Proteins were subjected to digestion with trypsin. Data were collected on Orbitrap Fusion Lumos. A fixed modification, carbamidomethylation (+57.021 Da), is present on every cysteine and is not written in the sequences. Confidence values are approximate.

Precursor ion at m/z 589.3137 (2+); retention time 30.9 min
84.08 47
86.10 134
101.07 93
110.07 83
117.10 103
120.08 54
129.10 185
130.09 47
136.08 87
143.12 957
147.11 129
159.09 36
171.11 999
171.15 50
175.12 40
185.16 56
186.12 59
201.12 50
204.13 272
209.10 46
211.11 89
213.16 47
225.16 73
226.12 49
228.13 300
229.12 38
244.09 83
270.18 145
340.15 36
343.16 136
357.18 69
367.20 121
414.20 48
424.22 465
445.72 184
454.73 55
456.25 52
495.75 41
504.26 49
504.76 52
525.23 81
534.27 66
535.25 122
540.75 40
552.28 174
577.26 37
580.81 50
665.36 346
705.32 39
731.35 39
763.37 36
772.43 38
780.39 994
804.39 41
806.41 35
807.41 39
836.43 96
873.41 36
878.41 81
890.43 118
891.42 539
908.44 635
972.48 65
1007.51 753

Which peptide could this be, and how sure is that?
AVVQDLQGYGK - 99%

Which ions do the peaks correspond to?
84.08 imm K-NH3 | 86.10 imm L/I | 101.07 imm Q | 129.10 y1-H2O | 130.09 y1-NH3 | 136.08 imm Y | 143.12 a2 | 147.11 y1 | 171.11 b2 | 186.12 y2-H2O | 201.12 internal-DL-CO | 204.13 y2 | 228.13 internal-VQ | 229.12 internal-DL | 244.09 internal-QD | 270.18 b3 | 343.16 internal-VQD | 357.18 internal-QDL | 367.20 y3 | 414.20 internal-DLQG | 424.22 y4 | 445.72 y8-H2O^2+ | 454.73 y8^2+ | 456.25 internal-VQDL | 495.75 y9-NH3^2+ | 504.26 y9^2+ | 504.76 y9^2+ iso1 | 535.25 y5-NH3 | 552.28 y5 | 665.36 y6 | 780.39 y7 | 890.43 y8-H2O | 891.42 y8-NH3 | 908.44 y8 | 1007.51 y9

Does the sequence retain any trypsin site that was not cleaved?
The peptide contains none.